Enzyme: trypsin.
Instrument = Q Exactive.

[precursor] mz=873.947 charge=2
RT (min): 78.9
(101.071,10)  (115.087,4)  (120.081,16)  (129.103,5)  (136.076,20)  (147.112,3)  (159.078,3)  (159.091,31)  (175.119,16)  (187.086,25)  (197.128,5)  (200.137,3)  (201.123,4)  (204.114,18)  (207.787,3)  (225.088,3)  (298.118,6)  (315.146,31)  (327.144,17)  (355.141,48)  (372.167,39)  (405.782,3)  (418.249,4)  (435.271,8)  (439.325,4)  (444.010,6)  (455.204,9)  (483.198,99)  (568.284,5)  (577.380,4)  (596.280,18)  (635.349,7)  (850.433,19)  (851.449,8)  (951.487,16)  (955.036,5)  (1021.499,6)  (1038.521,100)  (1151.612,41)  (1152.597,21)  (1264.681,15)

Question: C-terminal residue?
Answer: R = arginine.

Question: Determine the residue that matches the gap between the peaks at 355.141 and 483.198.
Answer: The difference is 128.057, which corresponds to glutamine (Q), residue mass 128.059.

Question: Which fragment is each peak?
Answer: imm Q 101.071, imm F 120.081, imm W 159.091, y1 175.119, internal-IS 201.123, internal-WQ 315.146, a3 327.144, b3 355.141, internal-GWQ 372.167, y3-NH3 418.249, y3 435.271, a4 455.204, b4 483.198, a5 568.284, b5 596.280, y5 635.349, y8 850.433, y9 951.487, y10-NH3 1021.499, y10 1038.521, y11 1151.612, y12 1264.681

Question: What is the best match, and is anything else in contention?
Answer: {"(-17.03)-QGWQIISTGGTAEFLR": "near certain"}